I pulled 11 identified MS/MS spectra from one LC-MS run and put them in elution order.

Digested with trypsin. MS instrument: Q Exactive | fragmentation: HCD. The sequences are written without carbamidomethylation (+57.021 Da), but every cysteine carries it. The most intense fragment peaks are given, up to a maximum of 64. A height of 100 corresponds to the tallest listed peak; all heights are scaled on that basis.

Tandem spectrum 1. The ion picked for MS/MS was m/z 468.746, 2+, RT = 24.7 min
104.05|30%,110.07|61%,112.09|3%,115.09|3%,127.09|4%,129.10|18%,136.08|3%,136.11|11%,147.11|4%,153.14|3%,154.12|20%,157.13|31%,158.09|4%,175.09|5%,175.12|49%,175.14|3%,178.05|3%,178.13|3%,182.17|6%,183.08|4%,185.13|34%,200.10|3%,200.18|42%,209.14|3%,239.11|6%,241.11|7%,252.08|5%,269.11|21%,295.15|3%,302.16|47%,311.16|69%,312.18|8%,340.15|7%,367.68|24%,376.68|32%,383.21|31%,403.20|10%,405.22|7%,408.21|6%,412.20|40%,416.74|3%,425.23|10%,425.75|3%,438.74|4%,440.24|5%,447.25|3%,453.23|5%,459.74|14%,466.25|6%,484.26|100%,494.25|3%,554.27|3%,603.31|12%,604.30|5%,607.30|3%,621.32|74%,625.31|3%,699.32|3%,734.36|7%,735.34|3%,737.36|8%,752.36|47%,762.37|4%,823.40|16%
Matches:
  LAMHTAHR (very strong)
Modifications: none
Formula: C39H65N15O10S
Bond coverage: 7 of 7
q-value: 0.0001
Neutral mass: 935.477 Da
Peak assignments:
104.05|30% [Imm-M],110.07|61% [Imm-H],112.09|3% [Imm-R-NH3],115.09|3% [?],127.09|4% [?],129.10|18% [?],136.08|3% [?],136.11|11% [?],147.11|4% [?],153.14|3% [?],154.12|20% [?],157.13|31% [a2],158.09|4% [y1-NH3],175.09|5% [?],175.12|49% [y1],175.14|3% [?],178.05|3% [?],178.13|3% [?],182.17|6% [?],183.08|4% [?],185.13|34% [b2],200.10|3% [?],200.18|42% [?],209.14|3% [?],239.11|6% [internal HT],241.11|7% [internal MH-CO],252.08|5% [?],269.11|21% [internal MH],295.15|3% [y2-NH3],302.16|47% [y5-H2O 2+],311.16|69% [y5 2+],312.18|8% [y2],340.15|7% [internal AMH],367.68|24% [y6-H2O 2+],376.68|32% [y6 2+],383.21|31% [y3],403.20|10% [y7-H2O 2+],405.22|7% [?],408.21|6% [?],412.20|40% [y7 2+],416.74|3% [?],425.23|10% [a4],425.75|3% [?],438.74|4% [?],440.24|5% [?],447.25|3% [?],453.23|5% [b4],459.74|14% [prec-H2O 2+],466.25|6% [y4-H2O],484.26|100% [y4],494.25|3% [?],554.27|3% [b5],603.31|12% [y5-H2O],604.30|5% [y5-NH3],607.30|3% [b6-H2O],621.32|74% [y5],625.31|3% [b6],699.32|3% [?],734.36|7% [?],735.34|3% [?],737.36|8% [?],752.36|47% [y6],762.37|4% [b7],823.40|16% [y7]

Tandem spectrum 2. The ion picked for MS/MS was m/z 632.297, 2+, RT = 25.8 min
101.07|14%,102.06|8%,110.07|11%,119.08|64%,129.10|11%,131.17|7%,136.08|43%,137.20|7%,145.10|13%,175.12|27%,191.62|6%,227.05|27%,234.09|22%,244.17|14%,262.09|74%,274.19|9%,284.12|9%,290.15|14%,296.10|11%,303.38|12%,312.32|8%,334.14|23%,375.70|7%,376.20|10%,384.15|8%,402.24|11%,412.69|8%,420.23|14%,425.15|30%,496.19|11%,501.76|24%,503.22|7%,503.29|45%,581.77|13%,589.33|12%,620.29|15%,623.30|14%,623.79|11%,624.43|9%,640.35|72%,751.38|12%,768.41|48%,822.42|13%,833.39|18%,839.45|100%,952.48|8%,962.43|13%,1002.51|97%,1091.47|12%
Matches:
  TCYAQHTQVR (very strong)
Modifications: only the fixed ones
Formula: C52H82N18O17S
Bond coverage: 9 of 9
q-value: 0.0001
Neutral mass: 1262.579 Da
Peak assignments:
101.07|14% [Imm-Q],102.06|8% [?],110.07|11% [Imm-H],119.08|64% [?],129.10|11% [?],131.17|7% [?],136.08|43% [Imm-Y],137.20|7% [?],145.10|13% [?],175.12|27% [y1],191.62|6% [?],227.05|27% [?],234.09|22% [a2],244.17|14% [?],262.09|74% [b2],274.19|9% [y2],284.12|9% [?],290.15|14% [?],296.10|11% [?],303.38|12% [?],312.32|8% [?],334.14|23% [?],375.70|7% [y6-H2O 2+],376.20|10% [y6-NH3 2+],384.15|8% [?],402.24|11% [y3],412.69|8% [?],420.23|14% [y7 2+],425.15|30% [b3],496.19|11% [b4],501.76|24% [y8 2+],503.22|7% [?],503.29|45% [y4],581.77|13% [y9 2+],589.33|12% [?],620.29|15% [?],623.30|14% [prec-H2O 2+],623.79|11% [prec-NH3 2+],624.43|9% [?],640.35|72% [y5],751.38|12% [y6-NH3],768.41|48% [y6],822.42|13% [y7-NH3],833.39|18% [?],839.45|100% [y7],952.48|8% [?],962.43|13% [?],1002.51|97% [y8],1091.47|12% [?]

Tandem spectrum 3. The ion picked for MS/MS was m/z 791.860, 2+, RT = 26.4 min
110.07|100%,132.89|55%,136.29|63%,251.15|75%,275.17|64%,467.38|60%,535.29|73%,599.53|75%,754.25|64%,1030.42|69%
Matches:
  HLEEHGDETPYQK (strong)
Modifications: none
Formula: C68H99N19O25
Bond coverage: 3 of 12
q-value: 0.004
Neutral mass: 1581.705 Da
Peak assignments:
110.07|100% [Imm-H],132.89|55% [?],136.29|63% [?],251.15|75% [b2],275.17|64% [y2],467.38|60% [?],535.29|73% [y4],599.53|75% [?],754.25|64% [?],1030.42|69% [b9-H2O]

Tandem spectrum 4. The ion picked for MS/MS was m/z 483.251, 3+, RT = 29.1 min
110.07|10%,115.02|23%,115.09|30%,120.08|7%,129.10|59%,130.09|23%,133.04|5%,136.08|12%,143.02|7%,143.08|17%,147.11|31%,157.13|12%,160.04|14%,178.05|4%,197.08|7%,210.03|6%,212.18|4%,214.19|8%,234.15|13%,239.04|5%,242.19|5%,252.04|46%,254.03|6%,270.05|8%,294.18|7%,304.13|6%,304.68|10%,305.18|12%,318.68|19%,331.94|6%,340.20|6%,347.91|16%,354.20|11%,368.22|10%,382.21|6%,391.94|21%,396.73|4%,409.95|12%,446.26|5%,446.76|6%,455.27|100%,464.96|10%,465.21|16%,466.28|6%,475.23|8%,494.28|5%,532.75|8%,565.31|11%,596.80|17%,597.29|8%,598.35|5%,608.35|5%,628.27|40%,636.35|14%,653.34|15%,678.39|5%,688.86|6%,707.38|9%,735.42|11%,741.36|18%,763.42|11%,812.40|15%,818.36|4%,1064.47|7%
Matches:
  AALKDHAIYCASK (very strong)
Modifications: only the fixed ones
Formula: C63H102N18O19S
Bond coverage: 12 of 12
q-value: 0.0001
Neutral mass: 1446.731 Da
Peak assignments:
110.07|10% [Imm-H],115.02|23% [?],115.09|30% [a2],120.08|7% [?],129.10|59% [y1-H2O],130.09|23% [y1-NH3],133.04|5% [Imm-C(cam)],136.08|12% [Imm-Y],143.02|7% [?],143.08|17% [b2],147.11|31% [y1],157.13|12% [?],160.04|14% [?],178.05|4% [?],197.08|7% [?],210.03|6% [?],212.18|4% [?],214.19|8% [internal LK-CO],234.15|13% [y2],239.04|5% [?],242.19|5% [internal LK],252.04|46% [?],254.03|6% [?],270.05|8% [?],294.18|7% [?],304.13|6% [?],304.68|10% [?],305.18|12% [y3],318.68|19% [b6 2+],331.94|6% [?],340.20|6% [?],347.91|16% [?],354.20|11% [b7 2+],368.22|10% [?],382.21|6% [?],391.94|21% [?],396.73|4% [?],409.95|12% [?],446.26|5% [?],446.76|6% [?],455.27|100% [?],464.96|10% [?],465.21|16% [y4],466.28|6% [?],475.23|8% [y8 2+],494.28|5% [?],532.75|8% [y9 2+],565.31|11% [?],596.80|17% [y10 2+],597.29|8% [?],598.35|5% [?],608.35|5% [a6],628.27|40% [y5],636.35|14% [b6],653.34|15% [y11 2+],678.39|5% [?],688.86|6% [y12 2+],707.38|9% [b7],735.42|11% [?],741.36|18% [y6],763.42|11% [?],812.40|15% [y7],818.36|4% [?],1064.47|7% [?]

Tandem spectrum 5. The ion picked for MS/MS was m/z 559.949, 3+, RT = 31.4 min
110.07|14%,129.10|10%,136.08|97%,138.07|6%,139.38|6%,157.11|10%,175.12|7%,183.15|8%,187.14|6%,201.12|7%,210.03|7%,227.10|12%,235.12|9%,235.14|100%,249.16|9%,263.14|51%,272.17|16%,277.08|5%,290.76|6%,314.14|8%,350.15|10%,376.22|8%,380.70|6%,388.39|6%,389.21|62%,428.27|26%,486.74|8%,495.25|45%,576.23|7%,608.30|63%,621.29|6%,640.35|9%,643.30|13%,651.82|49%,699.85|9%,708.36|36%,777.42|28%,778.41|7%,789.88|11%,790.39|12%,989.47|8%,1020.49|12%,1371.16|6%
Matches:
  VYLSPEPDHPDRPR (very strong)
Modifications: none
Formula: C74H112N22O23
Bond coverage: 10 of 13
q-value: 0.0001
Neutral mass: 1676.825 Da
Peak assignments:
110.07|14% [Imm-H],129.10|10% [?],136.08|97% [Imm-Y],138.07|6% [?],139.38|6% [?],157.11|10% [y1-H2O],175.12|7% [y1],183.15|8% [?],187.14|6% [?],201.12|7% [internal LS],210.03|7% [?],227.10|12% [internal PE],235.12|9% [internal HP],235.14|100% [a2],249.16|9% [?],263.14|51% [b2],272.17|16% [y2],277.08|5% [?],290.76|6% [?],314.14|8% [internal SPE],350.15|10% [internal PDH],376.22|8% [b3],380.70|6% [?],388.39|6% [?],389.21|62% [y6 2+],428.27|26% [y3],486.74|8% [y8-NH3 2+],495.25|45% [y8 2+],576.23|7% [?],608.30|63% [y10 2+],621.29|6% [?],640.35|9% [y5],643.30|13% [y11-NH3 2+],651.82|49% [y11 2+],699.85|9% [?],708.36|36% [y12 2+],777.42|28% [y6],778.41|7% [?],789.88|11% [y13 2+],790.39|12% [?],989.47|8% [?],1020.49|12% [?],1371.16|6% [?]

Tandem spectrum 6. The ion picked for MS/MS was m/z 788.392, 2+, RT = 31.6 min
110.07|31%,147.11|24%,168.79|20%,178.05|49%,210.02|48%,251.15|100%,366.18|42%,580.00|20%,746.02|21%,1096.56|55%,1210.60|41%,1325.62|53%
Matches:
  LHDNPSLHSALEDK (strong)
Modifications: none
Formula: C67H106N20O24
Bond coverage: 4 of 13
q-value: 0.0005
Neutral mass: 1574.769 Da
Peak assignments:
110.07|31% [Imm-H],147.11|24% [y1],168.79|20% [?],178.05|49% [?],210.02|48% [?],251.15|100% [b2],366.18|42% [b3],580.00|20% [?],746.02|21% [?],1096.56|55% [y10],1210.60|41% [y11],1325.62|53% [y12]

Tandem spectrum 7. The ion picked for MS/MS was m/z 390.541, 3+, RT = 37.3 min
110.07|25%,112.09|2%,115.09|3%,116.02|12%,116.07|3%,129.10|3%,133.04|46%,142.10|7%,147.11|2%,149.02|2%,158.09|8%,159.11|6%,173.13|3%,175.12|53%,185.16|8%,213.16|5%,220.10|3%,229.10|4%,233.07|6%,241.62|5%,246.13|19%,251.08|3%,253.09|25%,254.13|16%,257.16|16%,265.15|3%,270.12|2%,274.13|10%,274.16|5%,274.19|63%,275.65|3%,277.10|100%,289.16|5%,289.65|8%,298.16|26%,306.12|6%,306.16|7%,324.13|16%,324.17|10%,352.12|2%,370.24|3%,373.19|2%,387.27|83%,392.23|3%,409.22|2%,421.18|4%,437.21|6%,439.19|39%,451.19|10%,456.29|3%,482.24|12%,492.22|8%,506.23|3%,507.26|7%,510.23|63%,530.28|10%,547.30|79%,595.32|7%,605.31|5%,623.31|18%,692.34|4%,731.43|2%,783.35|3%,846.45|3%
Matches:
  SVHDALCIVR (very strong)
Modifications: only the fixed ones
Formula: C49H84N16O15S
Bond coverage: 7 of 9
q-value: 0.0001
Neutral mass: 1168.601 Da
Peak assignments:
110.07|25% [Imm-H],112.09|2% [Imm-R-NH3],115.09|3% [?],116.02|12% [?],116.07|3% [?],129.10|3% [?],133.04|46% [Imm-C(cam)],142.10|7% [?],147.11|2% [?],149.02|2% [?],158.09|8% [y1-NH3],159.11|6% [a2],173.13|3% [?],175.12|53% [y1],185.16|8% [internal IV-CO],213.16|5% [internal IV],220.10|3% [b4 2+],229.10|4% [?],233.07|6% [?],241.62|5% [?],246.13|19% [?],251.08|3% [?],253.09|25% [internal HD],254.13|16% [?],257.16|16% [y2-NH3],265.15|3% [?],270.12|2% [?],274.13|10% [?],274.16|5% [y4 2+],274.19|63% [y2],275.65|3% [?],277.10|100% [?],289.16|5% [?],289.65|8% [?],298.16|26% [?],306.12|6% [?],306.16|7% [b3-H2O],324.13|16% [internal HDA],324.17|10% [b3],352.12|2% [?],370.24|3% [y3-NH3],373.19|2% [internal CIV],387.27|83% [y3],392.23|3% [?],409.22|2% [?],421.18|4% [b4-H2O],437.21|6% [internal HDAL],439.19|39% [b4],451.19|10% [?],456.29|3% [?],482.24|12% [a5],492.22|8% [b5-H2O],506.23|3% [?],507.26|7% [?],510.23|63% [b5],530.28|10% [y4-NH3],547.30|79% [y4],595.32|7% [a6],605.31|5% [b6-H2O],623.31|18% [b6],692.34|4% [?],731.43|2% [y6],783.35|3% [b7],846.45|3% [y7]

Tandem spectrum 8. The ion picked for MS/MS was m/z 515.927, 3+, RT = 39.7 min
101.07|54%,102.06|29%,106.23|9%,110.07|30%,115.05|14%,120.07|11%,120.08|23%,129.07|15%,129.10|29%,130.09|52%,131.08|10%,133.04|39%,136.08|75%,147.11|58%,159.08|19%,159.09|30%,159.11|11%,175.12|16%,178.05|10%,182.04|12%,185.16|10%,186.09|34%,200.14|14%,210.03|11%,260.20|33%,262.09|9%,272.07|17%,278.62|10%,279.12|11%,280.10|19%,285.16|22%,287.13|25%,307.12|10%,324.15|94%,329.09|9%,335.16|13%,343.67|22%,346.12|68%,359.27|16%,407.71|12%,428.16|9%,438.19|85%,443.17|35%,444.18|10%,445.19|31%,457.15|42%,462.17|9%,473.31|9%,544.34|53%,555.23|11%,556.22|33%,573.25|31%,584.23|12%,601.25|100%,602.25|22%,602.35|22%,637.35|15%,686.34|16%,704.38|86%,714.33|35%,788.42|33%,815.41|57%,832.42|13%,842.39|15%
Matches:
  WHNYLQCGQVIK (very strong)
Modifications: only the fixed ones
Formula: C70H104N20O18S
Bond coverage: 9 of 11
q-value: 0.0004
Neutral mass: 1544.759 Da
Peak assignments:
101.07|54% [Imm-Q],102.06|29% [?],106.23|9% [?],110.07|30% [Imm-H],115.05|14% [?],120.07|11% [?],120.08|23% [?],129.07|15% [?],129.10|29% [y1-H2O],130.09|52% [y1-NH3],131.08|10% [?],133.04|39% [Imm-C(cam)],136.08|75% [Imm-Y],147.11|58% [y1],159.08|19% [?],159.09|30% [Imm-W],159.11|11% [?],175.12|16% [?],178.05|10% [?],182.04|12% [?],185.16|10% [?],186.09|34% [internal GQ],200.14|14% [?],210.03|11% [?],260.20|33% [y2],262.09|9% [?],272.07|17% [?],278.62|10% [?],279.12|11% [?],280.10|19% [?],285.16|22% [internal GQV],287.13|25% [?],307.12|10% [?],324.15|94% [b2],329.09|9% [?],335.16|13% [?],343.67|22% [?],346.12|68% [internal QCG],359.27|16% [y3],407.71|12% [?],428.16|9% [?],438.19|85% [b3],443.17|35% [?],444.18|10% [?],445.19|31% [internal CGQV],457.15|42% [?],462.17|9% [?],473.31|9% [?],544.34|53% [y5],555.23|11% [?],556.22|33% [?],573.25|31% [a4],584.23|12% [b4-NH3],601.25|100% [b4],602.25|22% [?],602.35|22% [?],637.35|15% [?],686.34|16% [a5],704.38|86% [y6],714.33|35% [b5],788.42|33% [?],815.41|57% [y7-NH3],832.42|13% [?],842.39|15% [b6]

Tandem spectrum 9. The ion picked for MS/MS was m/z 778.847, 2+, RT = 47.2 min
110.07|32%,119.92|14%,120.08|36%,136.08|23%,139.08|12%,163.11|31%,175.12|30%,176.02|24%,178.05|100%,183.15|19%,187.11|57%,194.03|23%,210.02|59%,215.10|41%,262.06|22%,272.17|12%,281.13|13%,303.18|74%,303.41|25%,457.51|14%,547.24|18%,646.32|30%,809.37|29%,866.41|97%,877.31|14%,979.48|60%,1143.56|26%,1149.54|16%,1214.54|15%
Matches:
  DVESM(ox)LGYVEDQR (very strong)
Modifications: oxidation on M5
Formula: C64H101N17O26S
Bond coverage: 8 of 12
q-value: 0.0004
Neutral mass: 1555.679 Da
Peak assignments:
110.07|32% [?],119.92|14% [?],120.08|36% [?],136.08|23% [Imm-Y],139.08|12% [?],163.11|31% [?],175.12|30% [y1],176.02|24% [?],178.05|100% [?],183.15|19% [?],187.11|57% [a2],194.03|23% [?],210.02|59% [?],215.10|41% [b2],262.06|22% [?],272.17|12% [?],281.13|13% [?],303.18|74% [y2],303.41|25% [?],457.51|14% [?],547.24|18% [y4],646.32|30% [y5],809.37|29% [y6],866.41|97% [y7],877.31|14% [?],979.48|60% [y8],1143.56|26% [?],1149.54|16% [?],1214.54|15% [?]

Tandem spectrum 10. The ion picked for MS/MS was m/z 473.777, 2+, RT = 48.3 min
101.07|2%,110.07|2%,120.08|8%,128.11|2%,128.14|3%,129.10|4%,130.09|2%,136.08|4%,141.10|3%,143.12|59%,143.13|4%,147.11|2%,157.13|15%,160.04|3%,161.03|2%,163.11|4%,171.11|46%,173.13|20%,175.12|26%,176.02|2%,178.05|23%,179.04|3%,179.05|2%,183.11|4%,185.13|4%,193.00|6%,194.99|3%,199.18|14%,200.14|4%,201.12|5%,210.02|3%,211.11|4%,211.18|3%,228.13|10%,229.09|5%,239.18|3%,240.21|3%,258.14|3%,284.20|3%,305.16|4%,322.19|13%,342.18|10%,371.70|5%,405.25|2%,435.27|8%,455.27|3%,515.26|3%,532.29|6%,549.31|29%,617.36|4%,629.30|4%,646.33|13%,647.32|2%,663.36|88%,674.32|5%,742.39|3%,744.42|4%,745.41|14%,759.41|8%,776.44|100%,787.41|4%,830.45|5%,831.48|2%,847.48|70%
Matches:
  VALNNLFR (very strong)
Modifications: none
Formula: C43H71N13O11
Bond coverage: 7 of 7
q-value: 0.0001
Neutral mass: 945.539 Da
Peak assignments:
101.07|2% [?],110.07|2% [?],120.08|8% [Imm-F],128.11|2% [?],128.14|3% [?],129.10|4% [?],130.09|2% [?],136.08|4% [?],141.10|3% [?],143.12|59% [a2],143.13|4% [?],147.11|2% [?],157.13|15% [internal AL-CO],160.04|3% [?],161.03|2% [?],163.11|4% [?],171.11|46% [b2],173.13|20% [?],175.12|26% [y1],176.02|2% [?],178.05|23% [?],179.04|3% [?],179.05|2% [?],183.11|4% [?],185.13|4% [internal AL],193.00|6% [?],194.99|3% [?],199.18|14% [?],200.14|4% [internal LN-CO],201.12|5% [?],210.02|3% [?],211.11|4% [?],211.18|3% [?],228.13|10% [internal LN],229.09|5% [internal NN],239.18|3% [?],240.21|3% [?],258.14|3% [?],284.20|3% [b3],305.16|4% [y2-NH3],322.19|13% [y2],342.18|10% [internal LNN],371.70|5% [?],405.25|2% [?],435.27|8% [y3],455.27|3% [?],515.26|3% [?],532.29|6% [y4-NH3],549.31|29% [y4],617.36|4% [?],629.30|4% [?],646.33|13% [y5-NH3],647.32|2% [?],663.36|88% [y5],674.32|5% [?],742.39|3% [?],744.42|4% [?],745.41|14% [?],759.41|8% [y6-NH3],776.44|100% [y6],787.41|4% [?],830.45|5% [y7-NH3],831.48|2% [?],847.48|70% [y7]

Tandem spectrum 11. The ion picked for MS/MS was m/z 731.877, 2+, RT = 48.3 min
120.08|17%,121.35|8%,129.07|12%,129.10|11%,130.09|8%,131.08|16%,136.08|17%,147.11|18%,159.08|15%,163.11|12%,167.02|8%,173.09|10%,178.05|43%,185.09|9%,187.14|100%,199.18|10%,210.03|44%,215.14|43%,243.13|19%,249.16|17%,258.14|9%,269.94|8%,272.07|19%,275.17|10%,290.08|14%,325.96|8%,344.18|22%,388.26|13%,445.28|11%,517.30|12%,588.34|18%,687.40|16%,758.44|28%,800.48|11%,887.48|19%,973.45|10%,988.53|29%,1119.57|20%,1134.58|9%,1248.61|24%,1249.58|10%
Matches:
  TLEMTEGIAELQK (very strong)
Modifications: none
Formula: C62H107N15O23S
Bond coverage: 10 of 12
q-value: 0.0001
Neutral mass: 1461.739 Da
Peak assignments:
120.08|17% [?],121.35|8% [?],129.07|12% [?],129.10|11% [y1-H2O],130.09|8% [y1-NH3],131.08|16% [?],136.08|17% [?],147.11|18% [y1],159.08|15% [?],163.11|12% [?],167.02|8% [?],173.09|10% [?],178.05|43% [?],185.09|9% [?],187.14|100% [a2],199.18|10% [?],210.03|44% [?],215.14|43% [b2],243.13|19% [internal LE],249.16|17% [?],258.14|9% [y2-NH3],269.94|8% [?],272.07|19% [?],275.17|10% [y2],290.08|14% [?],325.96|8% [?],344.18|22% [b3],388.26|13% [y3],445.28|11% [?],517.30|12% [y4],588.34|18% [y5],687.40|16% [?],758.44|28% [y7],800.48|11% [?],887.48|19% [y8],973.45|10% [?],988.53|29% [y9],1119.57|20% [y10],1134.58|9% [?],1248.61|24% [y11],1249.58|10% [?]